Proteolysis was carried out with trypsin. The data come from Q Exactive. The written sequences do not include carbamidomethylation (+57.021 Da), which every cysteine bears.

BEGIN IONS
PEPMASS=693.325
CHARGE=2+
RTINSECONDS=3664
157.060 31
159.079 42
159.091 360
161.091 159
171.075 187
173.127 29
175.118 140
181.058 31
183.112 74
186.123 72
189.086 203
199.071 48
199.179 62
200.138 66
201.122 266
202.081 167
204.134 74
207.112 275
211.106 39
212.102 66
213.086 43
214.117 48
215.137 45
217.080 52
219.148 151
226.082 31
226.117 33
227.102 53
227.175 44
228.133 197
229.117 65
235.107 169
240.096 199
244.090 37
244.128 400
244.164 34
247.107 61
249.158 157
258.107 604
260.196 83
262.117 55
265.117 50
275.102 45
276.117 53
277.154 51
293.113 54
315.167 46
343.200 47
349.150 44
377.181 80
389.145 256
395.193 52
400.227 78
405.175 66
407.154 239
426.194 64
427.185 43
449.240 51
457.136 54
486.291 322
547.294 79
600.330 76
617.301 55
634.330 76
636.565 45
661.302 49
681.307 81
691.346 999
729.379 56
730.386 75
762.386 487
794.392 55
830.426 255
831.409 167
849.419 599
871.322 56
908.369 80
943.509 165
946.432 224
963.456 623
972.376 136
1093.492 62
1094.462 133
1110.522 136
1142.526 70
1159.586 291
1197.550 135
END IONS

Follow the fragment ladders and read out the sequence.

The precursor is at m/z 693.325, its charge is 2+, and its neutral mass is 1384.635 Da.

With water plus a proton (19.018) as the starting point, the y ladder from the C-terminus reads:
y2 244.128: +225.110 = a gap consistent with P + Q
y3 400.227: +156.099 = R
y4 547.294: +147.067 = F
y5 634.330: +87.036 = S
y6 691.346: +57.016 = G
y7 762.386: +71.040 = A
y8 849.419: +87.033 = S
y9 963.456: +114.037 = N
y10 1110.522: +147.066 = F
y11 1197.550: +87.028 = S
How far from the last y ion to MH+? 188.09 = a gap consistent with S + T

b series (read from the N-terminus; start 1.007, a proton):
b2 189.086: +188.079 = a gap consistent with G + M, or S + T
b3 276.117: +87.031 = S
b ion 1142.526: +866.409 = a stretch that the mass alone does not identify
End of the b ladder to MH+ - H2O: 225.11 = a gap consistent with P + Q

These singly charged ions give only part of the sequence: [188.079 Da]SFNSAGSFR[225.110 Da].

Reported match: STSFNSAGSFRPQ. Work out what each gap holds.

188.079 = ST (calculated 188.080)
225.110 = PQ (calculated 225.111)
Whole peptide: calculated 1384.637 Da, measured 1384.635.

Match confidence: secure, 99%
Identified fragments: {"244.128": "y2", "400.227": "y3", "547.294": "y4", "634.330": "y5", "691.346": "y6", "762.386": "y7", "849.419": "y8", "963.456": "y9", "1110.522": "y10", "1197.550": "y11", "189.086": "b2", "276.117": "b3", "1142.526": "b11", "226.117": "y2-H2O", "227.102": "y2-NH3", "617.301": "y5-NH3", "831.409": "y8-H2O", "946.432": "y9-NH3", "1093.492": "y10-NH3", "171.075": "b2-H2O", "258.107": "b3-H2O", "405.175": "b4-H2O", "161.091": "a2", "202.081": "NS internal", "207.112": "SF-CO internal", "235.107": "SF internal", "262.117": "FN internal", "349.150": "SFN internal"}